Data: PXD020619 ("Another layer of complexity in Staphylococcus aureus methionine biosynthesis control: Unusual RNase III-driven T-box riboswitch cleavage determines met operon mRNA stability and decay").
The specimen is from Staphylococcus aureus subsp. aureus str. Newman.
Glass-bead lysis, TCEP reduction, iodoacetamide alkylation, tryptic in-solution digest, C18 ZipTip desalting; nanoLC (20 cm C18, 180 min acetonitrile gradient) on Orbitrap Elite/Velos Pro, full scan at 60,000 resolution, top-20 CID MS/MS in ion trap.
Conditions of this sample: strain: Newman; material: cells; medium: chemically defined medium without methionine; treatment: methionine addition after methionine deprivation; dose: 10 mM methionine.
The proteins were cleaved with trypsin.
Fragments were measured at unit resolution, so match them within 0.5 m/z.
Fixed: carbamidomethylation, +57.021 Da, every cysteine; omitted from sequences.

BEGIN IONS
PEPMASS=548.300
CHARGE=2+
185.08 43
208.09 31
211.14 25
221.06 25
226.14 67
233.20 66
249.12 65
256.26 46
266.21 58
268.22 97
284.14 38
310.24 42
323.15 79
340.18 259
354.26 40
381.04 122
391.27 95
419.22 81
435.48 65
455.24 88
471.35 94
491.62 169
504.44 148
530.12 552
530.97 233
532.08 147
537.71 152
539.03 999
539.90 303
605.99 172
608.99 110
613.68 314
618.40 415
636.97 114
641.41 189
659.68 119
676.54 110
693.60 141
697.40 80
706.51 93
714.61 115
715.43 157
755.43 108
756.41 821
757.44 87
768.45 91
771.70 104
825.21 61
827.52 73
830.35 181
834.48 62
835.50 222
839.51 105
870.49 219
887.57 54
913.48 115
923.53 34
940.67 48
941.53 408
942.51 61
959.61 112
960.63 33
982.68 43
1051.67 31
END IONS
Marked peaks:
mz,ion
226.14,y2 +AK(+8)
340.18,y3 +N
455.24,y4 +D
715.43,y6 +LF
830.35,y7 +D
266.21,b2 +VR(+10)
641.41,b5 +DLF
756.41,b6 +D
870.49,b7 +N
941.53,b8 +A
471.35,b8²⁺
208.09,y2-H2O
323.15,y3-NH3
697.40,y6-H2O
249.12,b2-NH3
923.53,b8-H2O
913.48,a8
539.03,precursor-H2O²⁺
757.44,b6 iso1
942.51,b8 iso1
Best hit: VR(+10)DLFDNAK(+8)
Chance of being right: 99%
Modifications: a heavy SILAC label on R2 and a heavy SILAC label on K9; Share of listed intensity explained: 43%; Bond coverage: 6 of 8; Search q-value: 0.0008; Taxon: Staphylococcus aureus; Precursor neutral mass: 1094.585 Da; Stretches of unproven order: V1-R2, L4-F5